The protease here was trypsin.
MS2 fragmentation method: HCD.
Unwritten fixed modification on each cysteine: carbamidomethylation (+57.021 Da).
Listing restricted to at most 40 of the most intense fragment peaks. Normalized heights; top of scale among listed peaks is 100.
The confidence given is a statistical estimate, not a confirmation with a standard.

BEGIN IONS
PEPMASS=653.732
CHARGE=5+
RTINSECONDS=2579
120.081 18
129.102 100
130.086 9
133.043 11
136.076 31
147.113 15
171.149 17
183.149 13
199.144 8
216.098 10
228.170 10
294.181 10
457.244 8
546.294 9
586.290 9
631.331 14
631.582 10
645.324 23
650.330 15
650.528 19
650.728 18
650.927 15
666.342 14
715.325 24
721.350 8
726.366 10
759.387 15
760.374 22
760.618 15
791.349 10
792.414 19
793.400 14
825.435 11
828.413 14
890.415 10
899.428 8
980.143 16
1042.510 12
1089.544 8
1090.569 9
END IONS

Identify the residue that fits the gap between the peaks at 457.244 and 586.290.
With a residue mass of 129.043, glutamate (E) matches the gap of 129.046.

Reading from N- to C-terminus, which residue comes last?
It is lysine (K).

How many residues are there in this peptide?
Its length is 28 residues.

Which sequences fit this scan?
KVVGCSCVVVKDYGKESQAKDVIEEYFK (firm)

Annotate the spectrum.
F immonium at 120.081 | y1-H2O+ at 129.102 | y1-NH3+ at 130.086 | C(cam) immonium at 133.043 | Y immonium at 136.076 | y1+ at 147.113 | internal VV-CO at 171.149 | internal VV at 199.144 | internal SQ at 216.098 | b2+ at 228.170 | y2+ at 294.181 | y3+ at 457.244 | y4+ at 586.290 | b6+ at 631.331 | y16+++ at 645.324 | precursor-NH3^5 at 650.330 | precursor-NH3^5 isotope at 650.528 | precursor-NH3^5 2nd isotope at 650.728 | precursor-NH3^5 3rd isotope at 650.927 | b12++ at 666.342 | y5+ at 715.325 | y18+++ at 726.366 | y19+++ at 759.387 | b7+ at 791.349 | y20+++ at 792.414 | y13++ at 793.400 | y21+++ at 825.435 | y6+ at 828.413 | b8+ at 890.415 | y25+++ at 980.143 | y8+ at 1042.510

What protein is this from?
Small ribosomal subunit protein eS12 (RPS12, P25398), residues 102 to 129.

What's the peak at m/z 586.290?
m/z 586.290: y4+, the last 4 residues (EYFK), charge 1+.

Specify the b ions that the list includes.
b2, b6, b7, b8 and b12.